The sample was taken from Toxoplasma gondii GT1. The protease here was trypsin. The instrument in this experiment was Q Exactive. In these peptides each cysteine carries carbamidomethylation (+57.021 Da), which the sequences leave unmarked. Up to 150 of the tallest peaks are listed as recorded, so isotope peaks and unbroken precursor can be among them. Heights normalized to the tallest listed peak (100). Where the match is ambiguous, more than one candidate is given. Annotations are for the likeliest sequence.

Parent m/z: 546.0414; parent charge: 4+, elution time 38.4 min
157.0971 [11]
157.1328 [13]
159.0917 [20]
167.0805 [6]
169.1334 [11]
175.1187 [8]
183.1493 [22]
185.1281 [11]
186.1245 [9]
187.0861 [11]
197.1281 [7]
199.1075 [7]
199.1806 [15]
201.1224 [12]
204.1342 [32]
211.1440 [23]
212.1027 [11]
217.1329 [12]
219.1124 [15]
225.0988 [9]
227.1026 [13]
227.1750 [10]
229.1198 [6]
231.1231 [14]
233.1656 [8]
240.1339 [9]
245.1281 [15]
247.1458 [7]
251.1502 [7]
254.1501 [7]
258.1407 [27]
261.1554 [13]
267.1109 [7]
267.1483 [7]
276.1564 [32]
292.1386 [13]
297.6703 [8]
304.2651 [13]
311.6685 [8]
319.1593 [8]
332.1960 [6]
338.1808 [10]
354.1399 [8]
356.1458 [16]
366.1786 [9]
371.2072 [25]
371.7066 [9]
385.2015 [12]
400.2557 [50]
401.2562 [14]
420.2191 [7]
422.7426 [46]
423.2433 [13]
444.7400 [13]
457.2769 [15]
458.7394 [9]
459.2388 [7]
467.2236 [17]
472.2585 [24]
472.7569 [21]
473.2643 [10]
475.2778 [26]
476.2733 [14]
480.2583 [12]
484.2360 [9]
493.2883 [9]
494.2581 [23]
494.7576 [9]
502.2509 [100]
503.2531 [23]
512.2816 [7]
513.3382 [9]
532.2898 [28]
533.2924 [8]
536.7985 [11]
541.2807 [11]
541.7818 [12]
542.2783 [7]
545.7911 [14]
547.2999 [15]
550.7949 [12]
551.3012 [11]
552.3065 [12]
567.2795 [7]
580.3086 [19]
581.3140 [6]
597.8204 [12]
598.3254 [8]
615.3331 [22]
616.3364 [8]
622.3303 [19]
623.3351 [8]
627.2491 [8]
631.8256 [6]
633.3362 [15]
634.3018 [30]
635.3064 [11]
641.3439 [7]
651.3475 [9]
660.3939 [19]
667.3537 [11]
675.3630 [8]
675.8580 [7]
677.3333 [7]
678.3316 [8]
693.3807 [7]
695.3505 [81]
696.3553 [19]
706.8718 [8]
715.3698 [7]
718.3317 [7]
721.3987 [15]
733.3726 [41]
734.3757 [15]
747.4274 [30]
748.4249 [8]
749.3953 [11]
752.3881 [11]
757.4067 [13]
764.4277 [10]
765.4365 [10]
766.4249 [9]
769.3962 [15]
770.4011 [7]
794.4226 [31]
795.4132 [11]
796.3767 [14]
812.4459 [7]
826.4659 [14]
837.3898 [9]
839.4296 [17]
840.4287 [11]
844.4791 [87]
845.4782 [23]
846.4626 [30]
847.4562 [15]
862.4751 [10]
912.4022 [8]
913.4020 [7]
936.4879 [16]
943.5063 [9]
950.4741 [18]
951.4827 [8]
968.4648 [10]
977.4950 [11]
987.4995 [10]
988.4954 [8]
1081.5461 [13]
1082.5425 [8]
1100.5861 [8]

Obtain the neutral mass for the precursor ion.
2180.136 Da. Working: subtract the proton mass 1.00728 from the m/z, then multiply by 4.

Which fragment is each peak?
y2 276.1564, y4 502.2509, y5 615.3331, y6 752.3881, y7 839.4296, y7++ 420.2191, y8 968.4648, y9 1081.5461, y9++ 541.2807, y10++ 597.8204, y11++ 633.3362, y12++ 706.8718, y16++ 977.4950, b5 493.2883, b5++ 247.1458, b6 622.3303, b6++ 311.6685, b7 769.3962, b7++ 385.2015, b8++ 458.7394, b9 987.4995, b9++ 494.2581, b10 1100.5861, b10++ 550.7949, b13++ 715.3698, y2-H2O 258.1407, y4-H2O 484.2360, b5-H2O 475.2778, precursor-NH3++++ 541.7818, int(FAL) 332.1960, int(SHI) 338.1808, int(ESH) 354.1399, int(PEE) 356.1458, int(FFA) 366.1786, int(LESH) 467.2236, b8++ isotope 459.2388, b9++ isotope 494.7576, y4 isotope 503.2531, b10++ isotope 551.3012, y10++ isotope 598.3254, y5 isotope 616.3364, b6 isotope 623.3351, b7 isotope 770.4011, y7 isotope 840.4287, b9 isotope 988.4954, y9 isotope 1082.5425

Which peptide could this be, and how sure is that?
1) GAVKHEFFALLESHIPEEK	firm, 99%

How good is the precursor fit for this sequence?
The expected m/z is 546.0389, making the error +4.5 ppm.